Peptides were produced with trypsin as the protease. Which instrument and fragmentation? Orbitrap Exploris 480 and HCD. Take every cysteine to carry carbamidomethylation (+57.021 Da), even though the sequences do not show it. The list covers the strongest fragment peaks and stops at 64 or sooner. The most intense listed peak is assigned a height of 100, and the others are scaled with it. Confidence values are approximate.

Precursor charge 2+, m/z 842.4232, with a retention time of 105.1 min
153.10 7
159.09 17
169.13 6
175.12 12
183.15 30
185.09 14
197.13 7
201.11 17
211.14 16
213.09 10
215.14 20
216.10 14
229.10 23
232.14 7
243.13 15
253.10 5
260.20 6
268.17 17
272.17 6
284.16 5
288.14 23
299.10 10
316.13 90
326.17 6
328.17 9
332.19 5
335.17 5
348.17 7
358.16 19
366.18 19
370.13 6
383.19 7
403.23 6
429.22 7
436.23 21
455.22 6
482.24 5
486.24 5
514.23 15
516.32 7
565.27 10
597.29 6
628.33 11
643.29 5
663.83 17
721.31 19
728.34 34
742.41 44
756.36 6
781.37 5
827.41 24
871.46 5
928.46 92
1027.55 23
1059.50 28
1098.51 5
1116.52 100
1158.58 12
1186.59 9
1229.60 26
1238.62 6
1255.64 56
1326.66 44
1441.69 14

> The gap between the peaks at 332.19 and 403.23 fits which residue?
Gap of 71.04 observed, consistent with residue mass 71.04 for alanine (A).

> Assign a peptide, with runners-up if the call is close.
WEIPMVGEPELANAK [99%]

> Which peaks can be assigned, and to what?
332.19 → y3
403.23 → y4
516.32 → y5
742.41 → y7
871.46 → y8
436.23 → y8^2+
1027.55 → y10
1158.58 → y11
1255.64 → y12
628.33 → y12^2+
316.13 → b2
429.22 → b3
1238.62 → y12-NH3
288.14 → a2
328.17 → int(PMV)
383.19 → int(VGEP)
514.23 → int(PMVGE)
159.09 → immonium W
Further peaks fit a co-eluting peptide: LEDPLGMTVYEGFGR [z=2] - y1 175.12, y2 232.14, b2 243.13, b3 358.16, b4 455.22, y5 565.27, y6 728.34, b7 756.36, y7 827.41, y8 928.46, y9 1059.50, y10 1116.52, y11 1229.60, y12 1326.66, y13 1441.69